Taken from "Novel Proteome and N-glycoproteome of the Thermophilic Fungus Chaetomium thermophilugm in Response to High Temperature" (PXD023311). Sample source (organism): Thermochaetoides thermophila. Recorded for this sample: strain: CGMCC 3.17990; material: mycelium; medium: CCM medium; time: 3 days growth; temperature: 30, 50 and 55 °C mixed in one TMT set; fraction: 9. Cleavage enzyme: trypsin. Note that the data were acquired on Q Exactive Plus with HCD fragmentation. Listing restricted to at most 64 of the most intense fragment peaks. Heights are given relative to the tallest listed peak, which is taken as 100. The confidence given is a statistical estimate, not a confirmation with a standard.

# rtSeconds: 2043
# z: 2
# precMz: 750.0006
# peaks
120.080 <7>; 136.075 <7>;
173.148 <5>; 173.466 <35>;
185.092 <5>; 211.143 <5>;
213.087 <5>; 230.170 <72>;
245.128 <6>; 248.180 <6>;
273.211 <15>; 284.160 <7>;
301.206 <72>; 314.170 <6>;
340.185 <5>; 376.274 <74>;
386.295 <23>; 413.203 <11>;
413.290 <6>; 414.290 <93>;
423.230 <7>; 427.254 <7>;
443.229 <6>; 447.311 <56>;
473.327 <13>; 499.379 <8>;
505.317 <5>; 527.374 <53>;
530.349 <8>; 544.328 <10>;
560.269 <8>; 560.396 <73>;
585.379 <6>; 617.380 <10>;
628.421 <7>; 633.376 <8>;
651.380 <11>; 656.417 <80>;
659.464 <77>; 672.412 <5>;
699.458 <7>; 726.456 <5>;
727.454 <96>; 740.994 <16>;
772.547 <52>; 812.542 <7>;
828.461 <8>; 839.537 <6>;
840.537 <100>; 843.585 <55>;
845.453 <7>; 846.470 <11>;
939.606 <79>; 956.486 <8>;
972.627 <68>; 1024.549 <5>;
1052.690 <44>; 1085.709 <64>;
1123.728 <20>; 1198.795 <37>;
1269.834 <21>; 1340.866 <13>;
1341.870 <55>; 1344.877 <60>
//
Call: [TMT6plex]-AIIEAIVLAK[TMT6plex] [99%]
Modifications: a TMT 6/10/11-plex tag on the N-terminus and a TMT 6/10/11-plex tag on K10
Theoretical neutral mass: 1497.9900 Da
Error: -2.2 ppm
Cleavages seen: 9 of 9
Observed mass: 1497.987 Da
Peak labels: 840.537 [b6] | 727.454 [b5] | 414.290 [b2] | 656.417 [b4] | 939.606 [b7] | 659.464 [y4] | 376.274 [y1] | 560.396 [y3] | 230.170 [cleaved tag] | 301.206 [b1] | 972.627 [y7] | 1085.709 [y8] | 447.311 [y2] | 843.585 [y6] | 527.374 [b3] | 772.547 [y5] | 1052.690 [b8] | 1198.795 [y9] | 386.295 [a2] | 1123.728 [b9] | 740.994 [parent-18(2+)] | 273.211 [a1] | 499.379 [a3] | 699.458 [a5] | 628.421 [a4] | 812.542 [a6] | 427.254 [internal IIEA] | 314.170 [internal IEA]